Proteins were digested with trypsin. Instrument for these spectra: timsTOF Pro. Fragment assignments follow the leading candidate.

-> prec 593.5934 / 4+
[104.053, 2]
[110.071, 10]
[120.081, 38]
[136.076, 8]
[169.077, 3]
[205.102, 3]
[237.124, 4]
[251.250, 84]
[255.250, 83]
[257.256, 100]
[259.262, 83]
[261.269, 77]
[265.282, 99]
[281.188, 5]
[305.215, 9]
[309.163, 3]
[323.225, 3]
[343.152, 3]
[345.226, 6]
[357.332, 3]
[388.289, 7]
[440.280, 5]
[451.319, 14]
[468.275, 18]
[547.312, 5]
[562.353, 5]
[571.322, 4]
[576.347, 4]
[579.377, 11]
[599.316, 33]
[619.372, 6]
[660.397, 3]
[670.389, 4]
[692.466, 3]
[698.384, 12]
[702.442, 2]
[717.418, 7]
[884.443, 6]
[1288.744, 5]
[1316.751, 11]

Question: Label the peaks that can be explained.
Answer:
104.05	M immonium
120.08	F immonium
136.08	Y immonium
305.22	intact tag
440.28	a(1)+
451.32	y(1)+
468.28	b(1)+
562.35	y(2)-NH3+
571.32	a(2)+
579.38	y(2)+
599.32	b(2)+
619.37	int. ADK[TMTpro]
670.39	a(3)+
692.47	y(3)+
698.38	b(3)+
884.44	b(5)+
1316.75	b(6)+

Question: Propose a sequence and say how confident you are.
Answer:
1. [TMTpro]-YMVADK[TMTpro]FSELQK[TMTpro] (confident)